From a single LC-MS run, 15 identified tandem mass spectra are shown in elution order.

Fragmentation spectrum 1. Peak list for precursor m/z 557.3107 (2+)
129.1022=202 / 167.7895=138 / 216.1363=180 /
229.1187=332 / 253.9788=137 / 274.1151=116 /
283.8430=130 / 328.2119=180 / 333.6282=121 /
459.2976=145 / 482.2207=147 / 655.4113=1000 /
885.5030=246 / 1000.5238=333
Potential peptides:
1) IDTEPVSKPK (confidence 0.90)
Assigned peaks:
129.1022=202 y1-H2O / 167.7895=138 unknown / 216.1363=180 SK internal /
229.1187=332 b2 / 253.9788=137 unknown / 274.1151=116 unknown /
283.8430=130 unknown / 328.2119=180 y6++ / 333.6282=121 unknown /
459.2976=145 y4 / 482.2207=147 unknown / 655.4113=1000 y6 /
885.5030=246 y8 / 1000.5238=333 y9

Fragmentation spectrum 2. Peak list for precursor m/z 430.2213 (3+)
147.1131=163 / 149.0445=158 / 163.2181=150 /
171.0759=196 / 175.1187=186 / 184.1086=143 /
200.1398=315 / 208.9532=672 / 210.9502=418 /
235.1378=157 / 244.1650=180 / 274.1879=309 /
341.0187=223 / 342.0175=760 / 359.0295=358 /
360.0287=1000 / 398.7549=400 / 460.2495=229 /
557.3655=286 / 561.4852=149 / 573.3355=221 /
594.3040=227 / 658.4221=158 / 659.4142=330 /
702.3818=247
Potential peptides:
1) TNDQKELGEVR (confidence 0.99)
Assigned peaks:
147.1131=163 unknown / 149.0445=158 unknown / 163.2181=150 unknown /
171.0759=196 unknown / 175.1187=186 y1 / 184.1086=143 unknown /
200.1398=315 unknown / 208.9532=672 unknown / 210.9502=418 unknown /
235.1378=157 unknown / 244.1650=180 unknown / 274.1879=309 y2 /
341.0187=223 unknown / 342.0175=760 unknown / 359.0295=358 unknown /
360.0287=1000 unknown / 398.7549=400 unknown / 460.2495=229 y4 /
557.3655=286 unknown / 561.4852=149 unknown / 573.3355=221 y5 /
594.3040=227 y10++ / 658.4221=158 unknown / 659.4142=330 unknown /
702.3818=247 y6

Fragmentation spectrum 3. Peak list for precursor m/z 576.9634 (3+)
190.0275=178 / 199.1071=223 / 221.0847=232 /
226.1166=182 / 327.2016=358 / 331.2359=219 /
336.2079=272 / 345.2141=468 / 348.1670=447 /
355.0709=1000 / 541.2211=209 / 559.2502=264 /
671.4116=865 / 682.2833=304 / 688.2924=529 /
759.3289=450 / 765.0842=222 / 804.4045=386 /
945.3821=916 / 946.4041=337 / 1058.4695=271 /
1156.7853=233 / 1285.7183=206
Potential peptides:
1) RSAEDEAADLPTKPTK (confidence 0.90)
Assigned peaks:
190.0275=178 unknown / 199.1071=223 PT internal / 221.0847=232 unknown /
226.1166=182 unknown / 327.2016=358 y3-H2O / 331.2359=219 unknown /
336.2079=272 y6++ / 345.2141=468 y3 / 348.1670=447 unknown /
355.0709=1000 unknown / 541.2211=209 unknown / 559.2502=264 b5 /
671.4116=865 y6 / 682.2833=304 unknown / 688.2924=529 b6 /
759.3289=450 b7 / 765.0842=222 unknown / 804.4045=386 unknown /
945.3821=916 b9 / 946.4041=337 unknown / 1058.4695=271 b10 /
1156.7853=233 unknown / 1285.7183=206 unknown

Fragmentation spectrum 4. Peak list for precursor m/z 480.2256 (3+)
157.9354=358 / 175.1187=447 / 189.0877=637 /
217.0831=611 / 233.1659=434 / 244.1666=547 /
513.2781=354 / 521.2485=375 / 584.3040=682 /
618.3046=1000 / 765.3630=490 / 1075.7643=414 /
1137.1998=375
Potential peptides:
1) SEEEAKFPTMNR (confidence 0.90)
Assigned peaks:
157.9354=358 unknown / 175.1187=447 y1 / 189.0877=637 a2 /
217.0831=611 b2 / 233.1659=434 unknown / 244.1666=547 unknown /
513.2781=354 unknown / 521.2485=375 y4 / 584.3040=682 unknown /
618.3046=1000 y5 / 765.3630=490 y6 / 1075.7643=414 unknown /
1137.1998=375 unknown

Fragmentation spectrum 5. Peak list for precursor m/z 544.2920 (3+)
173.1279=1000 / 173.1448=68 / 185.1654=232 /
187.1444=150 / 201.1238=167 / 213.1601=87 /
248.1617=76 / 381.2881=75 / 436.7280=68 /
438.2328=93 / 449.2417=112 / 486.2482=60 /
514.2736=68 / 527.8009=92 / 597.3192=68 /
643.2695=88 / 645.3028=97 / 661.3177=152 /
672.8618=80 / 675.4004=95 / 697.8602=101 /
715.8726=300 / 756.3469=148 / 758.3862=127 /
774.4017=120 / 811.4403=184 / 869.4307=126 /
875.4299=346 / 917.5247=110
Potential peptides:
1) TVSTTSHEIILSNTK (confidence 0.90)
Assigned peaks:
173.1279=1000 a2 / 173.1448=68 unknown / 185.1654=232 unknown /
187.1444=150 unknown / 201.1238=167 b2 / 213.1601=87 unknown /
248.1617=76 y2 / 381.2881=75 unknown / 436.7280=68 unknown /
438.2328=93 unknown / 449.2417=112 y4 / 486.2482=60 unknown /
514.2736=68 unknown / 527.8009=92 y9++ / 597.3192=68 unknown /
643.2695=88 unknown / 645.3028=97 unknown / 661.3177=152 unknown /
672.8618=80 unknown / 675.4004=95 y6 / 697.8602=101 unknown /
715.8726=300 y13++ / 756.3469=148 unknown / 758.3862=127 unknown /
774.4017=120 unknown / 811.4403=184 unknown / 869.4307=126 unknown /
875.4299=346 unknown / 917.5247=110 y8

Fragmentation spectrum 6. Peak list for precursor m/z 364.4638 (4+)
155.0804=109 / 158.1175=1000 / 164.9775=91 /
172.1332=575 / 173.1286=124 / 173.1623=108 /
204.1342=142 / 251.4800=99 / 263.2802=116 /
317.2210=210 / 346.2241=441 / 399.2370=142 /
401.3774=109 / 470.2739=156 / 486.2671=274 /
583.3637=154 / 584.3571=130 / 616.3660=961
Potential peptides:
1) RLESIATTLVSHK (confidence 0.90)
Assigned peaks:
155.0804=109 unknown / 158.1175=1000 unknown / 164.9775=91 unknown /
172.1332=575 unknown / 173.1286=124 unknown / 173.1623=108 unknown /
204.1342=142 unknown / 251.4800=99 unknown / 263.2802=116 unknown /
317.2210=210 unknown / 346.2241=441 unknown / 399.2370=142 b3 /
401.3774=109 unknown / 470.2739=156 y4 / 486.2671=274 b4 /
583.3637=154 y5 / 584.3571=130 unknown / 616.3660=961 unknown

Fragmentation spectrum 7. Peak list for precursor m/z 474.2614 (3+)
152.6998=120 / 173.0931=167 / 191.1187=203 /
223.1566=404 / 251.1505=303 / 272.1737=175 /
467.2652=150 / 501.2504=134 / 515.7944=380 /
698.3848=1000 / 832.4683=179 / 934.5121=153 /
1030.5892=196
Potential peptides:
1) ATAFPTEVKDLTK (confidence 0.90)
Assigned peaks:
152.6998=120 unknown / 173.0931=167 b2 / 191.1187=203 unknown /
223.1566=404 unknown / 251.1505=303 unknown / 272.1737=175 unknown /
467.2652=150 y8++ / 501.2504=134 unknown / 515.7944=380 y9++ /
698.3848=1000 unknown / 832.4683=179 y7 / 934.5121=153 unknown /
1030.5892=196 y9

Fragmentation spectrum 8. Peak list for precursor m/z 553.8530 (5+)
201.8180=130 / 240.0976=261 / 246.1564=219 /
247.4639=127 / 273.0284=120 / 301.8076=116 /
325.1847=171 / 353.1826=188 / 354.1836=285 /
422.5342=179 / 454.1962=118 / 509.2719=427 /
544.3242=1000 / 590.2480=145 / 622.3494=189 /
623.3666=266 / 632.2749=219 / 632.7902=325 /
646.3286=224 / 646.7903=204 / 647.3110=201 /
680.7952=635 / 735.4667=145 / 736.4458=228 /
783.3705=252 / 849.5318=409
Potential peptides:
1) M(+15.99)DKEETKDWILPSDYDHAEAEAR (confidence 0.90)
Assigned peaks:
201.8180=130 unknown / 240.0976=261 unknown / 246.1564=219 y2 /
247.4639=127 unknown / 273.0284=120 unknown / 301.8076=116 unknown /
325.1847=171 unknown / 353.1826=188 unknown / 354.1836=285 unknown /
422.5342=179 unknown / 454.1962=118 y12+++ / 509.2719=427 unknown /
544.3242=1000 unknown / 590.2480=145 b9++ / 622.3494=189 unknown /
623.3666=266 unknown / 632.2749=219 y11++ / 632.7902=325 unknown /
646.3286=224 unknown / 646.7903=204 b10++ / 647.3110=201 unknown /
680.7952=635 y12++ / 735.4667=145 unknown / 736.4458=228 unknown /
783.3705=252 y7 / 849.5318=409 unknown

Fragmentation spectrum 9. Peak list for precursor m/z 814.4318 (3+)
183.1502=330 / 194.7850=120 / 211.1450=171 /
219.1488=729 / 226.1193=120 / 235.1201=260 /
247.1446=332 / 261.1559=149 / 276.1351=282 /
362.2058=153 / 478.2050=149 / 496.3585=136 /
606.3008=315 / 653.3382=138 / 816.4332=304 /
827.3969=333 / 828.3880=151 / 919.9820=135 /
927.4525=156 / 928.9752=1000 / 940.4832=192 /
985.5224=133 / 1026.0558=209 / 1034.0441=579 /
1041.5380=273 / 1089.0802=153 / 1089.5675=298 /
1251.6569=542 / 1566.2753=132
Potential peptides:
1) VFQPLPHENKPLTLSSYQTNK (confidence 0.99)
Assigned peaks:
183.1502=330 PL-CO internal / 194.7850=120 unknown / 211.1450=171 PL internal /
219.1488=729 a2 / 226.1193=120 QP internal / 235.1201=260 PH internal /
247.1446=332 b2 / 261.1559=149 y2 / 276.1351=282 FQ internal /
362.2058=153 y3 / 478.2050=149 PHEN internal / 496.3585=136 unknown /
606.3008=315 PHENK internal / 653.3382=138 y5 / 816.4332=304 unknown /
827.3969=333 y7 / 828.3880=151 unknown / 919.9820=135 y16-H2O++ /
927.4525=156 unknown / 928.9752=1000 y16++ / 940.4832=192 y8 /
985.5224=133 y17++ / 1026.0558=209 unknown / 1034.0441=579 y18++ /
1041.5380=273 y9 / 1089.0802=153 y19-H2O++ / 1089.5675=298 y19-NH3++ /
1251.6569=542 y11 / 1566.2753=132 unknown

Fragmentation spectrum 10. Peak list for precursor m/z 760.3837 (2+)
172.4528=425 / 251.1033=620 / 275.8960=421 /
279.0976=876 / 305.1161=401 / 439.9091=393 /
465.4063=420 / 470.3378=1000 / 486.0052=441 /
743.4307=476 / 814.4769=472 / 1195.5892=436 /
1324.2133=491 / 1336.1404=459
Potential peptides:
1) DYVEAQAGTDPLLK (confidence 0.90)
Assigned peaks:
172.4528=425 unknown / 251.1033=620 a2 / 275.8960=421 unknown /
279.0976=876 b2 / 305.1161=401 unknown / 439.9091=393 unknown /
465.4063=420 unknown / 470.3378=1000 y4 / 486.0052=441 unknown /
743.4307=476 y7 / 814.4769=472 y8 / 1195.5892=436 unknown /
1324.2133=491 unknown / 1336.1404=459 unknown

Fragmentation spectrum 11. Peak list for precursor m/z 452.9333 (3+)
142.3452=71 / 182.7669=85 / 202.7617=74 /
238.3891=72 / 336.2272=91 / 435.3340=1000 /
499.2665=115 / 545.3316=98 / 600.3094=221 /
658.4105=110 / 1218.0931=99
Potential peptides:
1) REVNTVLADVIK (confidence 0.90)
Assigned peaks:
142.3452=71 unknown / 182.7669=85 unknown / 202.7617=74 unknown /
238.3891=72 unknown / 336.2272=91 unknown / 435.3340=1000 unknown /
499.2665=115 b4 / 545.3316=98 y5 / 600.3094=221 b5 /
658.4105=110 y6 / 1218.0931=99 unknown

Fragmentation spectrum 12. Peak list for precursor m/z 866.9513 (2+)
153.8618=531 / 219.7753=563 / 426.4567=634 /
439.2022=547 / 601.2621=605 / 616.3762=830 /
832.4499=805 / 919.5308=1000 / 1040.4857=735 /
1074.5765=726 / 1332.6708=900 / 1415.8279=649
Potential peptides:
1) VTSLEEELTDLRAEK (confidence 0.90)
Assigned peaks:
153.8618=531 unknown / 219.7753=563 unknown / 426.4567=634 unknown /
439.2022=547 unknown / 601.2621=605 unknown / 616.3762=830 y5 /
832.4499=805 y7 / 919.5308=1000 unknown / 1040.4857=735 unknown /
1074.5765=726 y9 / 1332.6708=900 y11 / 1415.8279=649 unknown

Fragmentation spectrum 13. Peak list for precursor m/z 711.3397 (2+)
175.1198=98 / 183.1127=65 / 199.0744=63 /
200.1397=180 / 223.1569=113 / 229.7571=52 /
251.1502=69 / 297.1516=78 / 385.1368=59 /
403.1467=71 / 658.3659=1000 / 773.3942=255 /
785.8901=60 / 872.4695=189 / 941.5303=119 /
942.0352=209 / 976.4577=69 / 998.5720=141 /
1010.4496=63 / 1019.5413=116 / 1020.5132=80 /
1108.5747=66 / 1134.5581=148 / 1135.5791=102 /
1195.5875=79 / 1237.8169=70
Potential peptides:
1) ASEDFVDPWTVR (confidence 0.99)
Assigned peaks:
175.1198=98 y1 / 183.1127=65 unknown / 199.0744=63 unknown /
200.1397=180 unknown / 223.1569=113 unknown / 229.7571=52 unknown /
251.1502=69 unknown / 297.1516=78 unknown / 385.1368=59 b4-H2O /
403.1467=71 b4 / 658.3659=1000 y5 / 773.3942=255 y6 /
785.8901=60 unknown / 872.4695=189 y7 / 941.5303=119 unknown /
942.0352=209 unknown / 976.4577=69 unknown / 998.5720=141 unknown /
1010.4496=63 unknown / 1019.5413=116 y8 / 1020.5132=80 unknown /
1108.5747=66 unknown / 1134.5581=148 y9 / 1135.5791=102 unknown /
1195.5875=79 unknown / 1237.8169=70 unknown

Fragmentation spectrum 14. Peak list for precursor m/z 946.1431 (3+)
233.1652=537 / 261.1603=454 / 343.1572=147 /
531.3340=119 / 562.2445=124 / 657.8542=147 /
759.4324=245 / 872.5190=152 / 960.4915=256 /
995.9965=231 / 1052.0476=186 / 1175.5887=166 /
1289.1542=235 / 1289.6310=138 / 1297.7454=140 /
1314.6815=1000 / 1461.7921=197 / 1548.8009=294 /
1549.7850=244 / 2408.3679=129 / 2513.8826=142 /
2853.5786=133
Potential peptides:
1) FLVENMLANQQSFPSEEIDLDRIK (confidence 0.90)
Assigned peaks:
233.1652=537 a2 / 261.1603=454 b2 / 343.1572=147 unknown /
531.3340=119 y4 / 562.2445=124 unknown / 657.8542=147 y11++ /
759.4324=245 y6 / 872.5190=152 y7 / 960.4915=256 unknown /
995.9965=231 unknown / 1052.0476=186 y18++ / 1175.5887=166 unknown /
1289.1542=235 unknown / 1289.6310=138 unknown / 1297.7454=140 unknown /
1314.6815=1000 y11 / 1461.7921=197 unknown / 1548.8009=294 y13 /
1549.7850=244 unknown / 2408.3679=129 unknown / 2513.8826=142 unknown /
2853.5786=133 unknown

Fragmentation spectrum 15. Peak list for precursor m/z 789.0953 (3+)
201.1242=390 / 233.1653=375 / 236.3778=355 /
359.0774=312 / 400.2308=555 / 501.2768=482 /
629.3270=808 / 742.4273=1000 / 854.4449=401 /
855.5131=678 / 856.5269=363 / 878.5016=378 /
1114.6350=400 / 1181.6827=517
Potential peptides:
1) LSDPVDLGVISDWLLLQTPQR (confidence 0.90)
Assigned peaks:
201.1242=390 b2 / 233.1653=375 unknown / 236.3778=355 unknown /
359.0774=312 unknown / 400.2308=555 y3 / 501.2768=482 y4 /
629.3270=808 y5 / 742.4273=1000 y6 / 854.4449=401 unknown /
855.5131=678 y7 / 856.5269=363 unknown / 878.5016=378 unknown /
1114.6350=400 unknown / 1181.6827=517 unknown

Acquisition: The sample originates from Mus musculus. Protein digestion was performed with trypsin. Acquisition: HCD on Orbitrap Exploris 480.